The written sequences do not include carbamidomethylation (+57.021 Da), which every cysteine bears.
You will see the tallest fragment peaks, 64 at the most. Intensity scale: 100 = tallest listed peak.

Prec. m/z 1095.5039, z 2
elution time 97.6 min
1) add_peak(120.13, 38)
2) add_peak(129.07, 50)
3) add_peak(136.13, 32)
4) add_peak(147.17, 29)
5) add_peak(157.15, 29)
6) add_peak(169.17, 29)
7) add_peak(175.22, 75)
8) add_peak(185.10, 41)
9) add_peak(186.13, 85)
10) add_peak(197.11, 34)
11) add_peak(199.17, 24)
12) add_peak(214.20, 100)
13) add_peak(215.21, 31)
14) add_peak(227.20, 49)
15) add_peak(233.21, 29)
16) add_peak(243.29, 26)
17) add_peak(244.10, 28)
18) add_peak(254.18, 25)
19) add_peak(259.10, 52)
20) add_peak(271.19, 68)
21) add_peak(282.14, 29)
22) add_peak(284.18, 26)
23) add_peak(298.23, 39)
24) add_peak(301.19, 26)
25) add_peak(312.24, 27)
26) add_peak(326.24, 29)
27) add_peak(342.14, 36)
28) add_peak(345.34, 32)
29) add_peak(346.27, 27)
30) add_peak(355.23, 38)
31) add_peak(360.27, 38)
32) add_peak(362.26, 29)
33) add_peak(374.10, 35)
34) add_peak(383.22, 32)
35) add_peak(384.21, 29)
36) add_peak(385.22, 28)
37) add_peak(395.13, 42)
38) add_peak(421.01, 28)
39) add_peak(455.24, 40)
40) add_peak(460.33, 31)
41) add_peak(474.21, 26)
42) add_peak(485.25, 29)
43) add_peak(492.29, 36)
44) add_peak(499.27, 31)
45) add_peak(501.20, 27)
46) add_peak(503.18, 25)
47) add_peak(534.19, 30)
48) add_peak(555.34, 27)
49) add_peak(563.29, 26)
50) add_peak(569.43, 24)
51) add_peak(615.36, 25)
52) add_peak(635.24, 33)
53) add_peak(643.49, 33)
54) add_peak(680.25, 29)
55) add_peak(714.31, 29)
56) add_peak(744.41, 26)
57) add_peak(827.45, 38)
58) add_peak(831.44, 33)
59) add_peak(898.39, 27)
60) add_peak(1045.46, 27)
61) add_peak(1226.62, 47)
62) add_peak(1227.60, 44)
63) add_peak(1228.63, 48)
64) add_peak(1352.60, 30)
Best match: NVGIDPEIYSGFAFGMGMER
Conf.: near certain
Could also be: none close
Calculated monoisotopic mass: 2188.9922 Da
Error: +0.5 ppm
Intensity explained: 33%
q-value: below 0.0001
Precursor neutral mass: 2188.993 Da
Annotation:
1) add_peak(120.13, 38) = immonium F
2) add_peak(129.07, 50) = n/a
3) add_peak(136.13, 32) = immonium Y
4) add_peak(147.17, 29) = n/a
5) add_peak(157.15, 29) = y1-H2O
6) add_peak(169.17, 29) = n/a
7) add_peak(175.22, 75) = y1
8) add_peak(185.10, 41) = n/a
9) add_peak(186.13, 85) = a2
10) add_peak(197.11, 34) = b2-NH3
11) add_peak(199.17, 24) = n/a
12) add_peak(214.20, 100) = b2
13) add_peak(215.21, 31) = n/a
14) add_peak(227.20, 49) = n/a
15) add_peak(233.21, 29) = n/a
16) add_peak(243.29, 26) = a3
17) add_peak(244.10, 28) = n/a
18) add_peak(254.18, 25) = b3-NH3
19) add_peak(259.10, 52) = n/a
20) add_peak(271.19, 68) = b3
21) add_peak(282.14, 29) = n/a
22) add_peak(284.18, 26) = n/a
23) add_peak(298.23, 39) = n/a
24) add_peak(301.19, 26) = n/a
25) add_peak(312.24, 27) = n/a
26) add_peak(326.24, 29) = n/a
27) add_peak(342.14, 36) = n/a
28) add_peak(345.34, 32) = n/a
29) add_peak(346.27, 27) = n/a
30) add_peak(355.23, 38) = n/a
31) add_peak(360.27, 38) = n/a
32) add_peak(362.26, 29) = n/a
33) add_peak(374.10, 35) = n/a
34) add_peak(383.22, 32) = n/a
35) add_peak(384.21, 29) = n/a
36) add_peak(385.22, 28) = n/a
37) add_peak(395.13, 42) = n/a
38) add_peak(421.01, 28) = n/a
39) add_peak(455.24, 40) = n/a
40) add_peak(460.33, 31) = n/a
41) add_peak(474.21, 26) = y4-H2O
42) add_peak(485.25, 29) = n/a
43) add_peak(492.29, 36) = y4
44) add_peak(499.27, 31) = b5
45) add_peak(501.20, 27) = n/a
46) add_peak(503.18, 25) = n/a
47) add_peak(534.19, 30) = n/a
48) add_peak(555.34, 27) = n/a
49) add_peak(563.29, 26) = n/a
50) add_peak(569.43, 24) = n/a
51) add_peak(615.36, 25) = n/a
52) add_peak(635.24, 33) = n/a
53) add_peak(643.49, 33) = n/a
54) add_peak(680.25, 29) = y6
55) add_peak(714.31, 29) = n/a
56) add_peak(744.41, 26) = n/a
57) add_peak(827.45, 38) = y7
58) add_peak(831.44, 33) = n/a
59) add_peak(898.39, 27) = y8
60) add_peak(1045.46, 27) = y9
61) add_peak(1226.62, 47) = n/a
62) add_peak(1227.60, 44) = n/a
63) add_peak(1228.63, 48) = n/a
64) add_peak(1352.60, 30) = y12

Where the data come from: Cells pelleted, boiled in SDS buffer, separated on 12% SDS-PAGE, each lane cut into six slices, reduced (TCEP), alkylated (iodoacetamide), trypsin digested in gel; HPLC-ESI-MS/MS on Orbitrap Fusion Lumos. Experimental condition: organism: Salmonella enterica serovar Typhimurium; material: cells; medium: M9CA medium with glucose. The digest was prepared with trypsin. These spectra were measured on Orbitrap Fusion Lumos. Fragments were measured at unit resolution, so match them within 0.5 m/z.